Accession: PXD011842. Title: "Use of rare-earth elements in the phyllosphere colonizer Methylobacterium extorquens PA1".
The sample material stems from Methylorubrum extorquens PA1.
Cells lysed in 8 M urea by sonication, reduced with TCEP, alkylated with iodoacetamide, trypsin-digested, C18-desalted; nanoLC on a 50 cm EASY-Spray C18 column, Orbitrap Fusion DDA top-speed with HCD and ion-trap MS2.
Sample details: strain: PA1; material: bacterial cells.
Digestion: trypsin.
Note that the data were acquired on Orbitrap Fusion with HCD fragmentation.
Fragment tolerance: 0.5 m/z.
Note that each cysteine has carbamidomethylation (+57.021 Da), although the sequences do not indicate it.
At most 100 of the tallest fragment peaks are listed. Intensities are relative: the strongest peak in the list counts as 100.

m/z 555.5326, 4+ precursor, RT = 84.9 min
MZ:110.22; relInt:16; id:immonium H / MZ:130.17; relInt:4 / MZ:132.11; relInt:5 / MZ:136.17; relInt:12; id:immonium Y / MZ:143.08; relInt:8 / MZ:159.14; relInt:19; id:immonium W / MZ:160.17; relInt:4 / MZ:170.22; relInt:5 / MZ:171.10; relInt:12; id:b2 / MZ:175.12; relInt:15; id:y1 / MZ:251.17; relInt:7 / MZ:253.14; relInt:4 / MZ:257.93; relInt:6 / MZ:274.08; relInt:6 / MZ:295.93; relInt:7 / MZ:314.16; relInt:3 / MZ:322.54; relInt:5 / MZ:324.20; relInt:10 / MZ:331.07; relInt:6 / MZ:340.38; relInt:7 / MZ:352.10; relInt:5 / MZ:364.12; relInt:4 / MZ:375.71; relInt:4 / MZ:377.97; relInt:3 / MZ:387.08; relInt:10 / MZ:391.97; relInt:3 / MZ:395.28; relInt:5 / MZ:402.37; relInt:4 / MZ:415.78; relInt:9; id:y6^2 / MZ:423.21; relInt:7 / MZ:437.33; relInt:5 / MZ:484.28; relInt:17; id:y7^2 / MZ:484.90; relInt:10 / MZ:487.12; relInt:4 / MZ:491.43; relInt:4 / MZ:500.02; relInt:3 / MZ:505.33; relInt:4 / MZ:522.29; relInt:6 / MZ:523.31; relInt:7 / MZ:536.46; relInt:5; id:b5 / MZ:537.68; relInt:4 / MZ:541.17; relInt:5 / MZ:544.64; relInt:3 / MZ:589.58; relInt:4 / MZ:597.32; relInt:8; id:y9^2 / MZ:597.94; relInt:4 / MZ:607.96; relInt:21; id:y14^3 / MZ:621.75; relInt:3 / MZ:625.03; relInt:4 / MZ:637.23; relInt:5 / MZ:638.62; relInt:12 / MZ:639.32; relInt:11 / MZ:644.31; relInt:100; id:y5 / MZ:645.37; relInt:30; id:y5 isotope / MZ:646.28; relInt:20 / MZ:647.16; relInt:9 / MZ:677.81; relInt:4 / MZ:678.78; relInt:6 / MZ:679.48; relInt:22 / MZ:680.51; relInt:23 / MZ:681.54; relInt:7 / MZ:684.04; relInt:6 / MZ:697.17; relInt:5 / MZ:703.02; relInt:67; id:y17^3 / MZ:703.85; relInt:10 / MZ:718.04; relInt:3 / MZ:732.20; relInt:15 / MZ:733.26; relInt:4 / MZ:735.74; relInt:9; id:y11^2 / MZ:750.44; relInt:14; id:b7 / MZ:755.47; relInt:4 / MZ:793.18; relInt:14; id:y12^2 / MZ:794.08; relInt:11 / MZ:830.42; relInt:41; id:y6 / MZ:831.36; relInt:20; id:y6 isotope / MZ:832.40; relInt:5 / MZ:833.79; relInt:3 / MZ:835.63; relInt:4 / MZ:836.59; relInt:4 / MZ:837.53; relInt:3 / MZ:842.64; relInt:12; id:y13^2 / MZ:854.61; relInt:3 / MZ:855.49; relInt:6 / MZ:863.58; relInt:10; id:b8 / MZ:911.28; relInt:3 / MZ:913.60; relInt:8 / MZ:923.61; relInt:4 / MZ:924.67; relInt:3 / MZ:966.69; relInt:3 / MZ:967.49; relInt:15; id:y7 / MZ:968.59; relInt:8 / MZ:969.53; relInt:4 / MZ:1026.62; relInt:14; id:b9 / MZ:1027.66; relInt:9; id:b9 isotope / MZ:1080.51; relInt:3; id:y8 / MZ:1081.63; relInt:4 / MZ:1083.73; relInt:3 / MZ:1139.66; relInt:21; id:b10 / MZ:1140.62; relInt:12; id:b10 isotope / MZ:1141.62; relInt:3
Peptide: LGLDHVDLYLIHWPCPDR [very high, 99%]
Mods: only the fixed ones | Monoisotopic mass: 2218.0993 Da | Mass error: +0.9 ppm | Intensity explained: 54% | Neutral mass: 2218.101 Da | Stretches of unproven order: L3-D4, P14-D17